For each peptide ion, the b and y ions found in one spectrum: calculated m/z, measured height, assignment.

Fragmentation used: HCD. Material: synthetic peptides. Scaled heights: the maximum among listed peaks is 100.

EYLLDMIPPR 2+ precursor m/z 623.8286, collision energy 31
* 175.119(31.8) y1
* 272.172(14.6) y2
* 293.113(40.7) b2
* 369.224(100.0) y3
* 406.197(12.3) b3
* 421.234(5.1) y7++
* 482.309(16.1) y4
* 559.307(17.8) y9++
* 613.349(37.6) y5
* 634.308(2.8) b5
* 728.376(64.1) y6
* 841.460(40.2) y7
* 954.544(21.4) y8

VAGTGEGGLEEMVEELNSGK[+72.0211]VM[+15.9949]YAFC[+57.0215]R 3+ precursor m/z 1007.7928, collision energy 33
* 171.113(33.8) b2
* 175.119(100.0) y1
* 228.134(50.3) b3
* 329.182(40.0) b4
* 358.663(21.1) y5++
* 581.773(58.6) y8++
* 1000.458(35.7) b11
* 1131.499(27.0) b12

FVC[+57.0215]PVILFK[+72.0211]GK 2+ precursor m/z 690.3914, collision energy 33
* 147.113(10.7) y1
* 204.134(10.6) y2
* 247.144(33.7) b2
* 404.250(31.6) y3
* 487.308(11.0) y8++
* 551.319(43.4) y4
* 664.403(47.6) y5
* 777.487(45.0) y6
* 876.555(20.0) y7
* 973.608(100.0) y8

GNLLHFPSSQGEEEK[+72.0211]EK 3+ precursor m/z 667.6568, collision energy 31
* 147.113(43.5) y1
* 172.072(62.5) b2
* 268.153(2.7) b5++
* 276.155(24.9) y2
* 285.156(46.2) b3
* 303.161(4.0) y4++
* 367.682(6.4) y5++
* 432.203(1.7) y6++
* 460.714(7.2) y7++
* 476.271(31.8) y3
* 477.246(2.2) b9++
* 524.743(2.9) y8++
* 535.299(31.6) b5
* 541.275(0.7) b10++
* 568.259(13.1) y9++
* 569.786(3.5) b11++
* 605.314(29.4) y4
* 634.307(0.5) b12++
* 660.302(7.9) y11++
* 682.367(50.2) b6
* 734.357(55.5) y5
* 779.420(0.7) b7
* 802.365(5.3) y13++
* 858.907(22.2) y14++
* 863.399(25.0) y6
* 863.408(25.0) b15++
* 866.452(9.8) b8
* 915.449(14.8) y15++
* 920.421(100.0) y7
* 953.484(9.1) b9
* 1081.542(7.6) b10
* 1135.511(17.4) y9
* 1222.543(5.6) y10
* 1267.607(0.8) b12
* 1319.596(11.5) y11
* 1466.665(2.0) y12

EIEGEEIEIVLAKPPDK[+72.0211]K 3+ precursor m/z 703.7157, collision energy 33
* 147.113(12.7) y1
* 243.134(29.1) b2
* 328.684(1.8) y5++
* 347.229(22.6) y2
* 372.177(11.6) b3
* 429.198(4.8) b4
* 484.792(5.1) y8++
* 534.327(3.4) y9++
* 558.241(9.6) b5
* 559.309(11.4) y4
* 590.869(4.5) y10++
* 655.390(18.7) y11++
* 656.361(100.0) y5
* 687.283(8.9) b6
* 711.932(6.3) y12++
* 776.453(8.6) y13++
* 784.456(23.9) y6
* 800.367(5.4) b7
* 855.493(32.8) y7
* 869.485(8.5) y15++
* 929.410(4.1) b8
* 934.007(4.1) y16++
* 968.578(43.1) y8
* 1067.646(34.1) y9
* 1180.730(15.0) y10
* 1309.773(13.3) y11
* 1422.857(2.1) y12

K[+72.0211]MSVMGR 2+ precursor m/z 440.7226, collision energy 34
* 175.119(85.8) y1
* 232.140(32.5) y2
* 363.181(100.0) y3
* 419.196(19.7) b3

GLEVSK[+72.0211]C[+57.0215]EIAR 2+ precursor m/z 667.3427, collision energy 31
* 171.113(100.0) b2
* 175.119(34.1) y1
* 246.156(23.6) y2
* 300.155(73.6) b3
* 359.240(10.7) y3
* 423.705(6.5) b7++
* 486.256(3.8) b5
* 488.283(11.6) y4
* 544.768(1.1) b9++
* 935.461(5.5) y7
* 1034.530(2.0) y8
* 1163.573(0.4) y9

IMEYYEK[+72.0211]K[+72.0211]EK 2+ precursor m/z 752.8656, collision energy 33
* 147.113(86.1) y1
* 245.132(44.9) b2
* 374.174(22.2) b3
* 476.271(56.0) y3
* 676.388(55.3) y4
* 805.430(49.0) y5
* 968.494(87.6) y6
* 1131.557(100.0) y7
* 1260.599(82.4) y8
* 1391.640(35.4) y9

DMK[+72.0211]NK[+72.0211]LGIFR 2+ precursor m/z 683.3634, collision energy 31
* 175.119(46.7) y1
* 247.075(16.1) b2
* 322.187(47.4) y2
* 435.271(7.8) y3
* 447.191(33.3) b3
* 492.293(77.0) y4
* 560.330(17.2) y8++
* 561.234(4.0) b4
* 605.377(47.3) y5
* 761.350(8.5) b5
* 805.493(34.2) y6
* 874.434(3.5) b6
* 919.536(100.0) y7
* 1044.539(6.3) b8
* 1119.652(37.6) y8